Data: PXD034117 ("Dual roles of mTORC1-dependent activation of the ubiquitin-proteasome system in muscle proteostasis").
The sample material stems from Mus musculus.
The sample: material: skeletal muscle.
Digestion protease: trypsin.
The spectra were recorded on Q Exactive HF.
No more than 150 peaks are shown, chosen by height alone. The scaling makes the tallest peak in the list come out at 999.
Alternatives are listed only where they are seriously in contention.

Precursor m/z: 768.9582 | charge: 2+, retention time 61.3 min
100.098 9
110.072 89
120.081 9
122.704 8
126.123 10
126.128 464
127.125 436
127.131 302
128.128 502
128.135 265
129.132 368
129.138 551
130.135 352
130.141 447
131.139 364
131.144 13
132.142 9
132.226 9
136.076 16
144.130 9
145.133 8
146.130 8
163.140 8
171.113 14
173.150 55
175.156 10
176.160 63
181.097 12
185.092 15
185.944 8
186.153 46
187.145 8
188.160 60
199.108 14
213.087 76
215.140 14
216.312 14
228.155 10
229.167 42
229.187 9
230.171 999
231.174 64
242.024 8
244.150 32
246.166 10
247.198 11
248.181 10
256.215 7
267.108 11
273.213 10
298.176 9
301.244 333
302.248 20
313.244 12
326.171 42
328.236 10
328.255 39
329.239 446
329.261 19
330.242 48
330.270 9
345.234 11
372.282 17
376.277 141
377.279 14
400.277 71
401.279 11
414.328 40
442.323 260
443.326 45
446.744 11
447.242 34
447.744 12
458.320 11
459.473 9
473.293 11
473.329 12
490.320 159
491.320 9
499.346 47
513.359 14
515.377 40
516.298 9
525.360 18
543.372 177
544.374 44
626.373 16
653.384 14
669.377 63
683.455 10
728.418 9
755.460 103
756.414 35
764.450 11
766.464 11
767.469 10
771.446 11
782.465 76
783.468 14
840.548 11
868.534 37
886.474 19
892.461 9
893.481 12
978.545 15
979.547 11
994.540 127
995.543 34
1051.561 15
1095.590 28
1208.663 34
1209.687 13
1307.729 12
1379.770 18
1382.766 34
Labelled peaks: nothing assigned
Possible sequences: not identified
Precursor neutral mass: 1535.902 Da